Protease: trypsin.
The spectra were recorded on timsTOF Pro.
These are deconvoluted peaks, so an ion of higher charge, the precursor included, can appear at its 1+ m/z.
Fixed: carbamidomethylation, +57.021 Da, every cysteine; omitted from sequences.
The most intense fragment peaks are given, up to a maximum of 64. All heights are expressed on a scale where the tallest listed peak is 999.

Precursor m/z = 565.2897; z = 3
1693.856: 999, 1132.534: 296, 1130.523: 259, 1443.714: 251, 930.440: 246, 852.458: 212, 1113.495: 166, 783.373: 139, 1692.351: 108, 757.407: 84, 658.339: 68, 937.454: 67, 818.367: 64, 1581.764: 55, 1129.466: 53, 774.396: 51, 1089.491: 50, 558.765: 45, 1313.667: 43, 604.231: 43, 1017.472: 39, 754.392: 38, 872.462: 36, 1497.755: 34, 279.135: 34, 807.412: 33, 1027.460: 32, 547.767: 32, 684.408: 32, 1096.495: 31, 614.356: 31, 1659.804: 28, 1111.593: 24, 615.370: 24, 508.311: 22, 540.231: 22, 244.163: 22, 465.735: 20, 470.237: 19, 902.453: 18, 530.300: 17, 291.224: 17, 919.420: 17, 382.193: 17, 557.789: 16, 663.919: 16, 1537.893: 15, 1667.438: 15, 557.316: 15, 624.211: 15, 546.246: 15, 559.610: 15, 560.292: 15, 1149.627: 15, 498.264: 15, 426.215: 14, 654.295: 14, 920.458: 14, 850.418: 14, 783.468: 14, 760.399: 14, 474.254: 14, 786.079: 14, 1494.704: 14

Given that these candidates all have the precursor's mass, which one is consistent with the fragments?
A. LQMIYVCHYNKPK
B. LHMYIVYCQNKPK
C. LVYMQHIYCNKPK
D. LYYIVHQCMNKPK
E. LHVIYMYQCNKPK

Option B. Number of matched b and y ions: 1 for A, 10 for B, 1 for C, 1 for D and 6 for E.

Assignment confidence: confident
Fragment assignments: y2 244.163; b3 382.193; precursor-NH3³⁺ 559.610; y5 614.356; b5 658.339; b6 757.407; y6 774.396; b7-H2O 902.453; b7 920.458; y7 937.454; y9 1149.627; y11 1443.714; precursor 1693.856